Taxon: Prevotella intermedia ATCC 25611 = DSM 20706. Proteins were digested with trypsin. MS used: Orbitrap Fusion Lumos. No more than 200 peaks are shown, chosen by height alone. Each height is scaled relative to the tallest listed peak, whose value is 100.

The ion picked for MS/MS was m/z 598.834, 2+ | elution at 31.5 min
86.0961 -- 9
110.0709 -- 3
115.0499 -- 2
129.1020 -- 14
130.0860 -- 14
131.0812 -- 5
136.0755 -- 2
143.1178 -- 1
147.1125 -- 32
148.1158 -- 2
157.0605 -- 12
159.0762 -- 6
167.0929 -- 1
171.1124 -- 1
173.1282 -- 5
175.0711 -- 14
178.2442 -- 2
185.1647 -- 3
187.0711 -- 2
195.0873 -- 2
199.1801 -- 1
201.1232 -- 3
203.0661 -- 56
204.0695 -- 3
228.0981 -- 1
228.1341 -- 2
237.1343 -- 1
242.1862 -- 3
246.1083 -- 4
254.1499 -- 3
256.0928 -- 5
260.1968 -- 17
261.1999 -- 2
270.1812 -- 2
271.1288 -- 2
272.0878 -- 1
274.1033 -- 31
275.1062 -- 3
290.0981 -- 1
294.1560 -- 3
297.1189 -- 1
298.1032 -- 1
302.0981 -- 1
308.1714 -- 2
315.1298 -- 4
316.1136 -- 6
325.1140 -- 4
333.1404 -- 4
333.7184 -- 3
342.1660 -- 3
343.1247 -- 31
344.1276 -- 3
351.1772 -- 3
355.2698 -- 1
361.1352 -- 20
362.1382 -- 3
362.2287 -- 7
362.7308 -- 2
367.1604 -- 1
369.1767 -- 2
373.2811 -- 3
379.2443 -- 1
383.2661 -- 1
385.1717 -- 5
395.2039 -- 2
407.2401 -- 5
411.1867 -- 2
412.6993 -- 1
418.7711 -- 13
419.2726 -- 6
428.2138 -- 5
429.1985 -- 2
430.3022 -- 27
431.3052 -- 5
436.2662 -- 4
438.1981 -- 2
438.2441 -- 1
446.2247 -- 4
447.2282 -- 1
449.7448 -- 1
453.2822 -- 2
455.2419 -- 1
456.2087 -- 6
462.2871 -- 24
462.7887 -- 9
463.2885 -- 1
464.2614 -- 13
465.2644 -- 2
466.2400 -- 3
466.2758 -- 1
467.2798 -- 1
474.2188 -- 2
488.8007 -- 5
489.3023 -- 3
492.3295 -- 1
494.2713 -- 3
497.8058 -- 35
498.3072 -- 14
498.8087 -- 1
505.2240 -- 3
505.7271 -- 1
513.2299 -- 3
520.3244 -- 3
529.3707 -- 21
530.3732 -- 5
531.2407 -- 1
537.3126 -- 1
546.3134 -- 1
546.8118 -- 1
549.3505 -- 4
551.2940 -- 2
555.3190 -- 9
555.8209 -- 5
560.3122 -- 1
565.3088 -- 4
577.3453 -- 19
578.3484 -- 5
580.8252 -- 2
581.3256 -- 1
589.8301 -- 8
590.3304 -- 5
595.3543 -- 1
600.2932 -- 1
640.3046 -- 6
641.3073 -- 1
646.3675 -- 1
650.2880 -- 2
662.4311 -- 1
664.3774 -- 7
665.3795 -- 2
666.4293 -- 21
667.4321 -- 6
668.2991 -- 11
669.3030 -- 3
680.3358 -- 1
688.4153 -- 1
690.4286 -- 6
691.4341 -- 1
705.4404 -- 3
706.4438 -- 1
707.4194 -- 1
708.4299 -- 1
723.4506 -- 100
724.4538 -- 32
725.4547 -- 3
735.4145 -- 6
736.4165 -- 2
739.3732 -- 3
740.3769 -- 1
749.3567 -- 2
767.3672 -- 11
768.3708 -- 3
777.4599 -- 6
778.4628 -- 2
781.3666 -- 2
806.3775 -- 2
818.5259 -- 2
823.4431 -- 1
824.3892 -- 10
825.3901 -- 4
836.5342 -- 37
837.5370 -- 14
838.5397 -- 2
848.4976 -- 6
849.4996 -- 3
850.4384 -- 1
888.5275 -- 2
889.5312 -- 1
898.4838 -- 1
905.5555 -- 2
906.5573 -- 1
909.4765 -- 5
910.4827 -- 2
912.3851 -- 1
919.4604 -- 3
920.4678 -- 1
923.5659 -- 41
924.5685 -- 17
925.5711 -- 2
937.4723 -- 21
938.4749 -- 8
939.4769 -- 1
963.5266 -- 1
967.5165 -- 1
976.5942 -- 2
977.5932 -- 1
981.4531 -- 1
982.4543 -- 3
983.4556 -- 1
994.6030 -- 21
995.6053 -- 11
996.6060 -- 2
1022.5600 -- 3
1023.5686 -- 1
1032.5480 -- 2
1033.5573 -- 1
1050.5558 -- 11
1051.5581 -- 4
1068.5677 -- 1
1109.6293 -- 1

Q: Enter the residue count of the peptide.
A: Its length is 12 residues.

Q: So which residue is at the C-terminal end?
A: Lysine, K.

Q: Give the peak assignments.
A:
86.0961: imm(L/I)
110.0709: imm(H)
129.1020: y1-18
130.0860: y1-17
131.0812: int. AS-28
143.1178: int. LG-28
147.1125: y1
148.1158: y1 iso1
159.0762: int. AS
167.0929: int. GH-28
171.1124: int. LG
173.1282: int. SL-28
175.0711: a2
187.0711: int. DA
195.0873: int. GH
201.1232: int. SL
203.0661: b2
204.0695: b2 iso1
237.1343: int. HV
242.1862: y2-18
246.1083: a3
256.0928: b3-18
260.1968: y2
261.1999: y2 iso1
270.1812: int. VGL
274.1033: b3
275.1062: b3 iso1
294.1560: int. GHV
308.1714: int. LGH
333.1404: a4
333.7184: y6^2+
343.1247: b4-18
344.1276: b4-18 iso1
351.1772: int. GHVG
355.2698: y3-18
361.1352: b4
362.1382: b4 iso1
362.2287: y7^2+
362.7308: y7^2+ iso1
373.2811: y3
383.2661: int. VGLL
395.2039: int. SLGH
407.2401: int. LGHV
412.6993: b9^2+
418.7711: y8^2+
419.2726: y8^2+ iso1
430.3022: y4
431.3052: y4 iso1
446.2247: a5
447.2282: a5 iso1
453.2822: y9-18^2+
456.2087: b5-18
462.2871: y9^2+
462.7887: y9^2+ iso1
463.2885: y9^2+ iso2
474.2188: b5
488.8007: y10-18^2+
489.3023: y10-18^2+ iso1
497.8058: y10^2+
498.3072: y10^2+ iso1
498.8087: y10^2+ iso2
513.2299: b6-18
529.3707: y5
530.3732: y5 iso1
531.2407: b6
546.3134: y11-18^2+
546.8118: y11-18^2+ iso1
555.3190: y11^2+
555.8209: y11^2+ iso1
589.8301: precursor-18^2+
590.3304: precursor-18^2+ iso1
640.3046: a7
641.3073: a7 iso1
650.2880: b7-18
666.4293: y6
667.4321: y6 iso1
668.2991: b7
669.3030: b7 iso1
723.4506: y7
724.4538: y7 iso1
725.4547: y7 iso2
739.3732: a8
740.3769: a8 iso1
749.3567: b8-18
767.3672: b8
768.3708: b8 iso1
806.3775: b9-18
824.3892: b9
825.3901: b9 iso1
836.5342: y8
837.5370: y8 iso1
838.5397: y8 iso2
905.5555: y9-18
906.5573: y9-18 iso1
909.4765: a10
910.4827: a10 iso1
919.4604: b10-18
920.4678: b10-18 iso1
923.5659: y9
924.5685: y9 iso1
925.5711: y9 iso2
937.4723: b10
938.4749: b10 iso1
939.4769: b10 iso2
976.5942: y10-18
977.5932: y10-18 iso1
994.6030: y10
995.6053: y10 iso1
996.6060: y10 iso2
1022.5600: a11
1023.5686: a11 iso1
1032.5480: b11-18
1033.5573: b11-18 iso1
1050.5558: b11
1051.5581: b11 iso1
1109.6293: y11

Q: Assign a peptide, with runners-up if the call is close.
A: SDASLGHVGLLK
Confidence: 99%